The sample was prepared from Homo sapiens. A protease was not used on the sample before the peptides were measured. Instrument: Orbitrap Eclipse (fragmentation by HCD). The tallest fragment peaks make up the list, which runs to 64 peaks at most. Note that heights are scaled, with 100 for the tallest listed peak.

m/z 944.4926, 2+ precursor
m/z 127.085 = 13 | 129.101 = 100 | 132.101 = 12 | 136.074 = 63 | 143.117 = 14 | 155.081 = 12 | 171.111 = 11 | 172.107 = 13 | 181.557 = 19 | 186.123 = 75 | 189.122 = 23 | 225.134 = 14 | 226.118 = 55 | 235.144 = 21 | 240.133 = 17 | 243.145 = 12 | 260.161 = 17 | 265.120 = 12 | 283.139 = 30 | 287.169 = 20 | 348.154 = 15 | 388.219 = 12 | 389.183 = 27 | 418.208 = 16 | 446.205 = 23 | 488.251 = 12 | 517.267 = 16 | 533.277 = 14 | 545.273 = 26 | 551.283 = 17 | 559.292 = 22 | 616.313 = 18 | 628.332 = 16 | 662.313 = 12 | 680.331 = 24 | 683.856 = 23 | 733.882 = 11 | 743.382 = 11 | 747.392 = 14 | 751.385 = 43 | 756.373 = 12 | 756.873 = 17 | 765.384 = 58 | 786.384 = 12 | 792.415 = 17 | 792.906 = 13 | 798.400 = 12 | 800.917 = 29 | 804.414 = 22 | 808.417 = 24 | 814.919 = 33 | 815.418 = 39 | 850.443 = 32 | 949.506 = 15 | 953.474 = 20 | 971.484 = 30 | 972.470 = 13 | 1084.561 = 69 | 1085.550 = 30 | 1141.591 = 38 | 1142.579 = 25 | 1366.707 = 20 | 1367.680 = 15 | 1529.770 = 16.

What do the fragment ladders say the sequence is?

For precursor m/z 944.4926 and charge 2+: neutral mass 1886.971 Da.

y series | from C-terminus | start H2O + H+ (19.018):
y1 132.101: +113.083 = L/I
y2 189.122: +57.021 = G
y3 260.161: +71.039 = A
y ion 747.392: +487.231 = a gap that this step does not resolve
y ion 804.414: +57.022 = G
Last y -> MH+ (whole peptide): 1083.56 = a gap that this step does not resolve

Beginning at a proton (1.007), read the b ions from the N-terminus:
b2 186.123: +185.116 = tentatively G + K, order unknown
b3 287.169: +101.046 = T
b4 388.219: +101.050 = T
b5 551.283: +163.064 = Y
b6 680.331: +129.048 = E
b7 808.417: +128.086 = K
b8 971.484: +163.067 = Y
b9 1084.561: +113.077 = L/I
b10 1141.591: +57.030 = G
b12 1366.707: +225.116 = tentatively P + Q, order unknown
b13 1529.770: +163.063 = Y

Between the cleavages of b 1529.770 and y 260.161, by the precursor mass: 99.05 = V

Together the steps give [185.116 Da]TTYEKYLG[225.116 Da]YVAGL, with each open stretch written as its mass. Any L could be I.

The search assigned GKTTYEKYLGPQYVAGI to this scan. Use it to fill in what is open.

185.116: GK, 185.116 by calculation
225.116: PQ, 225.111 by calculation
Calculated mass 1886.978 Da; observed 1886.971 Da.

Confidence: 99%
Fragment assignments:
132.101  y1
189.122  y2
260.161  y3
747.392  y7
804.414  y8
186.123  b2
287.169  b3
388.219  b4
551.283  b5
680.331  b6
808.417  b7
971.484  b8
1084.561  b9
1141.591  b10
1366.707  b12
683.856  b12 2+
1529.770  b13
765.384  b13 2+
814.919  b14 2+
850.443  b15 2+
171.111  y2-H2O
792.415  y14-H2O 2+
792.906  y14-NH3 2+
533.277  b5-H2O
662.313  b6-H2O
953.474  b8-H2O
756.373  b13-H2O 2+
756.873  b13-NH3 2+
127.085  internal-GP-CO
155.081  internal-GP
226.118  internal-PQ
265.120  internal-TY
283.139  internal-GPQ
389.183  internal-PQY
446.205  internal-GPQY
488.251  internal-PQYV
616.313  internal-PQYVAG
136.074  immonium Y
815.418  b14 2+ M+1